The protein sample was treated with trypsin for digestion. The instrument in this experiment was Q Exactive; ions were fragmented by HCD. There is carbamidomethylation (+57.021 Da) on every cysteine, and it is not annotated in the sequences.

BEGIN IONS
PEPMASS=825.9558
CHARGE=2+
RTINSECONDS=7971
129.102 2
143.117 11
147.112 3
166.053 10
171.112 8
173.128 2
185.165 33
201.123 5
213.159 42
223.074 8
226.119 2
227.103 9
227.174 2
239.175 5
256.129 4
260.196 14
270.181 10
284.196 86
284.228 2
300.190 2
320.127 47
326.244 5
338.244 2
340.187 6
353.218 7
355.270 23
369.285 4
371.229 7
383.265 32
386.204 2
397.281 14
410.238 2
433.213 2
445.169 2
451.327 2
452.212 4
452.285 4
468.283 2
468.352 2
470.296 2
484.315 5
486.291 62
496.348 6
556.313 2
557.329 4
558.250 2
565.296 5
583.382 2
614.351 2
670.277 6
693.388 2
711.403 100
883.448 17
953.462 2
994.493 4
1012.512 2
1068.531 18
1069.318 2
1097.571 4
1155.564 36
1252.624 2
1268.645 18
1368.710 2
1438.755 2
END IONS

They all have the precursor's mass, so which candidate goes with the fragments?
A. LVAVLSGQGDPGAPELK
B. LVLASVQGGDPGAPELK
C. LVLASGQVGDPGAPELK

A.

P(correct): 0.99
Peaks accounted for: 129.10 = y1-H2O | 143.12 = internal VA-CO | 147.11 = y1 | 171.11 = internal VA | 173.13 = internal LS-CO | 185.17 = a2 | 201.12 = internal LS | 213.16 = b2 | 226.12 = internal PGA | 227.10 = internal PE | 260.20 = y2 | 270.18 = internal VAV | 284.20 = b3 | 300.19 = internal VLS | 340.19 = internal PEL | 355.27 = a4 | 371.23 = y3-H2O | 383.27 = b4 | 386.20 = internal LSGQ | 452.21 = internal PGAPE | 468.28 = y4-H2O | 468.35 = a5 | 486.29 = y4 | 496.35 = b5 | 557.33 = y5 | 565.30 = internal PGAPEL | 583.38 = b6 | 614.35 = y6 | 693.39 = y7-H2O | 711.40 = y7 | 883.45 = y9 | 1068.53 = y11 | 1155.56 = y12 | 1268.65 = y13 | 1438.76 = y15